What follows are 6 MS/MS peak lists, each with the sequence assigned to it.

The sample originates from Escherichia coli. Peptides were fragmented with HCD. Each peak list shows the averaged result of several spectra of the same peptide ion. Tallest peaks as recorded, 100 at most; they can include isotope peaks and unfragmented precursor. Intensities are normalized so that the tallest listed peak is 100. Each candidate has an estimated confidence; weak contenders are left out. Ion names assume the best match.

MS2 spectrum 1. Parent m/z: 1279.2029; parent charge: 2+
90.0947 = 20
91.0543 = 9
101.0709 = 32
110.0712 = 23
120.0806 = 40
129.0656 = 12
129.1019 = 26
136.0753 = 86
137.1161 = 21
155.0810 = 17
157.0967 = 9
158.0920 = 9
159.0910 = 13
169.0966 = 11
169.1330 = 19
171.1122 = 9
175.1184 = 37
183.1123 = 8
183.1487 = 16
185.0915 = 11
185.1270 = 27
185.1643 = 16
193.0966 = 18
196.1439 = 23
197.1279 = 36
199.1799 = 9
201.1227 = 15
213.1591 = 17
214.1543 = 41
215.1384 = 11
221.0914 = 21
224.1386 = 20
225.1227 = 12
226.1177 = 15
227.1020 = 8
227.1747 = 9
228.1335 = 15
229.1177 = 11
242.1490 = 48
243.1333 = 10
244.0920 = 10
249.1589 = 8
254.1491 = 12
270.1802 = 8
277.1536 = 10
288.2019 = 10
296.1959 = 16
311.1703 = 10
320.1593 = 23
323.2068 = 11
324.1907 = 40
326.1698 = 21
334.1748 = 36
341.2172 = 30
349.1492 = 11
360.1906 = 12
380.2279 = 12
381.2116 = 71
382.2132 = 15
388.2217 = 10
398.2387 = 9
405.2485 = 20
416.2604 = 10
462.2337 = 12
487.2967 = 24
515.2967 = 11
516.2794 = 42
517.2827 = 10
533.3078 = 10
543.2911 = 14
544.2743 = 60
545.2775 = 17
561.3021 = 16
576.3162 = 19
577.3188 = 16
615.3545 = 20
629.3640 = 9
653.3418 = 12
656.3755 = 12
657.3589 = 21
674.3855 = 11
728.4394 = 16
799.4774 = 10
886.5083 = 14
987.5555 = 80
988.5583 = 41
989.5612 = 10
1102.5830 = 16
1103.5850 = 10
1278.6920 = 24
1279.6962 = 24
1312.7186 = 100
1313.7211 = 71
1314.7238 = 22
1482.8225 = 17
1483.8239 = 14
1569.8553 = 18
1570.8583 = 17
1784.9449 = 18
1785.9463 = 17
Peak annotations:
1312.7186: y12
136.0753: immonium Y
987.5555: y9
1313.7211: y12+i
381.2116: b4-17
544.2743: b5-17
242.1490: b2
988.5583: y9+i
214.1543: a2
324.1907: b3-17
175.1184: y1
334.1748: internal GYL
101.0709: a1
341.2172: b3
185.1270: internal AL
129.1019: internal VG-28
487.2967: y4
320.1593: internal VGY
1314.7238: y12+2i
326.1698: internal PLD
657.3589: b6-17
221.0914: internal GY
615.3545: y5
224.1386: b2-18
193.0966: internal GY-28
1569.8553: y15
1784.9449: y17
1482.8225: y14
1785.9463: y17+i
545.2775: b5-17+i
213.1591: internal LV
1570.8583: y15+i
1102.5830: y10
185.1643: internal LV-28
561.3021: b5
728.4394: y6
382.2132: b4-17+i
201.1227: internal LD-28
543.2911: b5-18
886.5083: y8
1483.8239: y14+i
656.3755: b6-18
225.1227: b2-17
380.2279: b4-18
674.3855: b6
229.1177: internal LD
323.2068: b3-18
799.4774: y7
416.2604: y3
288.2019: y2
533.3078: a5
1103.5850: y10+i
989.5612: y9+2i
277.1536: internal YL
157.0967: internal VG
158.0920: y1-17
398.2387: b4
171.1122: internal GL
270.1802: internal LVG
249.1589: internal YL-28
Best candidate: QLVGYLVSQSGLPLDTSALQAQLR - 99%

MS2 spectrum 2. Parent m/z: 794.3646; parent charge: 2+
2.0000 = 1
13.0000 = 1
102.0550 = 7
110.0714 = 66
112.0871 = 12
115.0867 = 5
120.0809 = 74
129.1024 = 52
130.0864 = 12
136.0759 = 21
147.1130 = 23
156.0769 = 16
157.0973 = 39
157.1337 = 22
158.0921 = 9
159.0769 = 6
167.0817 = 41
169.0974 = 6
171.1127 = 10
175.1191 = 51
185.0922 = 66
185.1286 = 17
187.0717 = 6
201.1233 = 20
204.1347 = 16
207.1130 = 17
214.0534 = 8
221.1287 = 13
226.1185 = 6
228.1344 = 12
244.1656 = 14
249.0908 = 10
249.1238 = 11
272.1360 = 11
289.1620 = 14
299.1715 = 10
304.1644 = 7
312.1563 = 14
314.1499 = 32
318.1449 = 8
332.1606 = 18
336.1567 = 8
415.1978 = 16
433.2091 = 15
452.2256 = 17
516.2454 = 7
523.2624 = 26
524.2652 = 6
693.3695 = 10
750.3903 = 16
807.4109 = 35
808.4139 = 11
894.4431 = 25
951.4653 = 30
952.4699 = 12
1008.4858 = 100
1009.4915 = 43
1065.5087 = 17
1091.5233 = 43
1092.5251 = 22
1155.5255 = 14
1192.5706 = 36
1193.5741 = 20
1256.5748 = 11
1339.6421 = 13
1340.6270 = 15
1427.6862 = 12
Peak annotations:
1008.4858: y11
120.0809: immonium F
185.0922: b2
175.1191: y1
1009.4915: y11+i
1091.5233: y12-64
167.0817: b2-18
157.0973: a2
1192.5706: y13-64
807.4109: y8
314.1499: b3-18
951.4653: y10
523.2624: y4
894.4431: y9
1092.5251: y12-64+i
157.1337: internal IA-28
136.0759: immonium Y
1193.5741: y13-64+i
332.1606: b3
452.2256: y3
185.1286: internal IA
750.3903: y7
415.1978: b4-18
433.2091: b4
1340.6270: y14-64+i
289.1620: y2
1155.5255: y12
221.1287: internal FT-28
1339.6421: y14-64
112.0871: immonium R-17
952.4699: y10+i
228.1344: internal GGI
808.4139: y8+i
1256.5748: y13
272.1360: y2-17
249.1238: internal FT
171.1127: internal GI
249.0908: internal TM[Oxidation]
693.3695: y6
299.1715: internal GGIA
158.0921: y1-17
318.1449: internal SFT-18
336.1567: internal SFT
516.2454: b5-64
304.1644: a3
524.2652: y4+i
Best candidate: PSFTM[Oxidation]GGSGGGIAYNR - 99%

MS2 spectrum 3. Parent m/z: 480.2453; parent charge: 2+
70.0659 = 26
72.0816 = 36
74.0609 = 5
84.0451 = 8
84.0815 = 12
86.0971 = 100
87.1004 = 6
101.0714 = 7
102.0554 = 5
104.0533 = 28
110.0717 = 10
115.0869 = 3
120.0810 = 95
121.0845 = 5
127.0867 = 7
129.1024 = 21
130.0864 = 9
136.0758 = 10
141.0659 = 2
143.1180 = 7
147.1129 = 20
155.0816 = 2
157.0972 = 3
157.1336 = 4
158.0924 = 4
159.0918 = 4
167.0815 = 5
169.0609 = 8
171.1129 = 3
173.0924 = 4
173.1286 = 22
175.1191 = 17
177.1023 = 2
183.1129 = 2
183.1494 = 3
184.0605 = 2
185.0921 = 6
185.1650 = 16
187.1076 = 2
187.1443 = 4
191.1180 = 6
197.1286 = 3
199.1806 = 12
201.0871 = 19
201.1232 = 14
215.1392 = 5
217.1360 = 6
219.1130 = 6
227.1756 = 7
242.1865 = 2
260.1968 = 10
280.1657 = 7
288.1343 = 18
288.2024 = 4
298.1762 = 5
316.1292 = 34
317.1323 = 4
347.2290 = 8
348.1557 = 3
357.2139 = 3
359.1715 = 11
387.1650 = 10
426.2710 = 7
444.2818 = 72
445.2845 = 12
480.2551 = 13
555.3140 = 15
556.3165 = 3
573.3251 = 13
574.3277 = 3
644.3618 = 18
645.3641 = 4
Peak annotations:
86.0971: immonium L/I
120.0810: immonium F
444.2818: y4
316.1292: b3
70.0659: immonium P
173.1286: internal SL-28
129.1024: y1-18
147.1129: y1
201.0871: internal AE
288.1343: a3
644.3618: y6
555.3140: y5-18
201.1232: internal SL
573.3251: y5
84.0815: immonium K-17
445.2845: y4+i
359.1715: a4
260.1968: y2
387.1650: b4
130.0864: y1-17
347.2290: y3
84.0451: a1
169.0609: b2
280.1657: internal PSL-18
426.2710: y4-18
219.1130: internal FA
87.1004: immonium L/I+i
185.0921: internal PS
191.1180: internal FA-28
121.0845: immonium F+i
102.0554: immonium E
167.0815: internal PS-18
298.1762: internal PSL
645.3641: y6+i
317.1323: b3+i
173.0924: internal AE-28
556.3165: y5-18+i
348.1557: internal FAE
574.3277: y5+i
157.0972: internal PS-28
141.0659: a2
242.1865: y2-18
183.1129: internal SL-18
Best candidate: Q[Gln->pyro-Glu]GFAEPSLK - 99%

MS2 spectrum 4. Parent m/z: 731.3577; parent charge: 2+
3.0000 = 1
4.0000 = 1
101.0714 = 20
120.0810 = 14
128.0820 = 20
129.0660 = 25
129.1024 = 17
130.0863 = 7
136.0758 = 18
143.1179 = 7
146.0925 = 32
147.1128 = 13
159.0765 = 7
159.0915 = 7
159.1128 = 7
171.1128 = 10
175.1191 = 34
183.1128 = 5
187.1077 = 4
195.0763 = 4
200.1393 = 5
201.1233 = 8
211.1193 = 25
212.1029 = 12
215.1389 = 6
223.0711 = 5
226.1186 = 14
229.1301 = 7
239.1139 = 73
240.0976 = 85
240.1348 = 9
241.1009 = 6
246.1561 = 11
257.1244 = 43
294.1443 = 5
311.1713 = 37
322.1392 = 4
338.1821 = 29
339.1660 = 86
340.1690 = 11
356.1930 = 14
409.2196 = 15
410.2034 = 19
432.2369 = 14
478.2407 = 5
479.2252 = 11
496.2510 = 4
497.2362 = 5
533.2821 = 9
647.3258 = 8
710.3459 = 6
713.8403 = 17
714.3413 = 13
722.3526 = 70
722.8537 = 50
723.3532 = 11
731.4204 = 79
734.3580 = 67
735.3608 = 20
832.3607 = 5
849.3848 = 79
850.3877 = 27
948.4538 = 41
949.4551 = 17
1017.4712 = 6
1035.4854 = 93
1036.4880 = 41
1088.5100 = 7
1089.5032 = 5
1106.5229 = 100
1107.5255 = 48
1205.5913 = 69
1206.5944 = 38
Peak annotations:
1106.5229: y10
1035.4854: y9
339.1660: b3-17
240.0976: b2-17
849.3848: y7
239.1139: b2-18
722.3526: precursor-18^2
1205.5913: y11
734.3580: y6
722.8537: precursor-18^2+i
1107.5255: y10+i
257.1244: b2
1036.4880: y9+i
948.4538: y8
1206.5944: y11+i
175.1191: y1
338.1821: b3-18
850.3877: y7+i
101.0714: a1
735.3608: y6+i
410.2034: b4-17
949.4551: y8+i
409.2196: b4-18
356.1930: b3
432.2369: y3
246.1561: y2
723.3532: precursor-18^2+2i
340.1690: b3-17+i
171.1128: internal VA
533.2821: y4
647.3258: y5
143.1179: internal VA-28
159.0765: internal AS
159.0915: immonium W
1088.5100: y10-18
229.1301: a2
159.1128: internal SV-28
710.3459: b7-18
241.1009: b2-17+i
1017.4712: y9-18
1089.5032: y10-18+i
497.2362: b5-17
832.3607: y7-17
496.2510: b5-18
187.1077: internal SV
Best candidate: QQVASVDSNTWAR - 99%

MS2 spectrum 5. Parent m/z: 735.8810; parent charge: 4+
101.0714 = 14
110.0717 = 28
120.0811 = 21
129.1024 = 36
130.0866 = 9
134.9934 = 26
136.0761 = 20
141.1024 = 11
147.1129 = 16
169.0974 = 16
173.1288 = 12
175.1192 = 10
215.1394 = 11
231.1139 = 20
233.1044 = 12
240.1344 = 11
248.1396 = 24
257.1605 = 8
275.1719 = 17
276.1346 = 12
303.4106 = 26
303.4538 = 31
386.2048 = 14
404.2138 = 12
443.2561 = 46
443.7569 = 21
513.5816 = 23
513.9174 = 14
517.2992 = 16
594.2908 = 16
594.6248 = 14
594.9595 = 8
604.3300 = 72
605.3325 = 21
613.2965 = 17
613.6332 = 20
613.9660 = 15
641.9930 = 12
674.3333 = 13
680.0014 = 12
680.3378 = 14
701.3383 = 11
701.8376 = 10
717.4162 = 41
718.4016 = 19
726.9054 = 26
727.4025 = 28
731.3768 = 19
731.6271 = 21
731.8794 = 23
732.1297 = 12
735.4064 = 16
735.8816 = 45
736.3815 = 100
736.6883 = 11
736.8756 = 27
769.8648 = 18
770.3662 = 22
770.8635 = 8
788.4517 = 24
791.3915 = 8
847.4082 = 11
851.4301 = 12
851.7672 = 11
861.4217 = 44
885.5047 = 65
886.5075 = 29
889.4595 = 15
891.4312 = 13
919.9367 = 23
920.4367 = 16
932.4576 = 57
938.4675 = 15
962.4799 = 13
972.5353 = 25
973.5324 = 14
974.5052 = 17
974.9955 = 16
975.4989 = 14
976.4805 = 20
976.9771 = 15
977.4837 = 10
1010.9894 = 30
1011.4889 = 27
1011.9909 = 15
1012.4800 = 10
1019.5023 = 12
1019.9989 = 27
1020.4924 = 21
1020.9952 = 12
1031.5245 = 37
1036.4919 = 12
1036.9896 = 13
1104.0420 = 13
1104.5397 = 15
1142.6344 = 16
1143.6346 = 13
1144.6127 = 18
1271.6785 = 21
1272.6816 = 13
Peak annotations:
604.3300: y5
885.5047: y8
443.2561: y8^2
735.8816: precursor^4
717.4162: y6
129.1024: y1-18
886.5075: y8+i
110.0717: immonium H
1019.9989: b18-17^2
972.5353: y9
248.1396: a2
788.4517: y7
731.8794: precursor-17^4+i
919.9367: b16-17^2
770.3662: b13-17^2
605.3325: y5+i
731.6271: precursor-17^4
1020.4924: b18-17^2+i
443.7569: y8^2+i
120.0811: immonium F
1271.6785: y12
976.4805: b8-17
731.3768: precursor-18^4
769.8648: b13-18^2
974.5052: y18^2
275.1719: y2
169.0974: internal PA
974.9955: y18^2+i
1142.6344: y11
517.2992: y4
920.4367: b16-17^2+i
594.2908: b10-18^2
147.1129: y1
1104.5397: b20-17^2+i
889.4595: b24^3
975.4989: y18^2+2i
101.0714: a1
973.5324: y9+i
386.2048: y3-18
1104.0420: b20-17^2
1272.6816: y12+i
891.4312: b15-17^2
1143.6346: y11+i
276.1346: b2
1020.9952: b18-17^2+2i
404.2138: y3
732.1297: precursor-17^4+2i
1019.5023: b18-18^2
851.4301: y23^3
701.3383: b12-18^2
847.4082: b7-18
141.1024: internal PA-28
851.7672: y23^3+i
977.4837: b8-17+i
701.8376: b12-18^2+i
130.0866: y1-17
770.8635: b13-17^2+i
257.1605: y2-18
Best candidate: QFLSLM[Oxidation]EKPDVDHIEGLSPAISIEQK - 99%

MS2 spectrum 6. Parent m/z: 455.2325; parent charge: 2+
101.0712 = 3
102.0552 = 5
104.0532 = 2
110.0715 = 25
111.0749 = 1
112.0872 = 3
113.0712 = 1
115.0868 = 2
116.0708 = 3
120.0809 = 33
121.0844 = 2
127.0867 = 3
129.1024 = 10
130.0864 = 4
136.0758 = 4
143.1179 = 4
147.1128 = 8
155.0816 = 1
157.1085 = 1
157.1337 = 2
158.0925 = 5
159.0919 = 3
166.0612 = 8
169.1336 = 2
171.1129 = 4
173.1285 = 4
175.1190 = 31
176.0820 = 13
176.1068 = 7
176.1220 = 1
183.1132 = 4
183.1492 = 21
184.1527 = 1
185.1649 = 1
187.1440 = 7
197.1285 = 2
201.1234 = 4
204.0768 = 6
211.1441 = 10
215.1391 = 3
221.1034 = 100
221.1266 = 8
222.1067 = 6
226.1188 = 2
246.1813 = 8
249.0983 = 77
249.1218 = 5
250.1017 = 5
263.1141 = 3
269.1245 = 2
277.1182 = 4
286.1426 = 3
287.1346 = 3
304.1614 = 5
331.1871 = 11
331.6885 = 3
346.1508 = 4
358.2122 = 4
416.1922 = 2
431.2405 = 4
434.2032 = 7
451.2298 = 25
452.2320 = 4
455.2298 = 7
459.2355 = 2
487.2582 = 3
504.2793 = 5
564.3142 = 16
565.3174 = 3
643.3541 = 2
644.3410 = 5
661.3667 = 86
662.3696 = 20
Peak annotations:
221.1034: a2
661.3667: y5
249.0983: b2
120.0809: immonium F
175.1190: y1
451.2298: y3
110.0715: immonium H
183.1492: internal PI-28
662.3696: y5+i
564.3142: y4
331.1871: y5^2
211.1441: internal PI
455.2298: precursor^2
434.2032: y3-17
222.1067: a2+i
250.1017: b2+i
304.1614: y2
249.1218: internal FE-28
102.0552: immonium E
644.3410: y5-17
158.0925: y1-17
346.1508: b3
431.2405: a4
277.1182: internal FE
452.2320: y3+i
358.2122: internal PIF
287.1346: y2-17
112.0872: immonium R-17
565.3174: y4+i
331.6885: y5^2+i
487.2582: internal PIFE
121.0844: immonium F+i
459.2355: b4
643.3541: y5-18
184.1527: internal PI-28+i
176.1220: y1+i
157.1085: y1-18
111.0749: immonium H+i
Best candidate: Q[Gln->pyro-Glu]HPIFER - 99%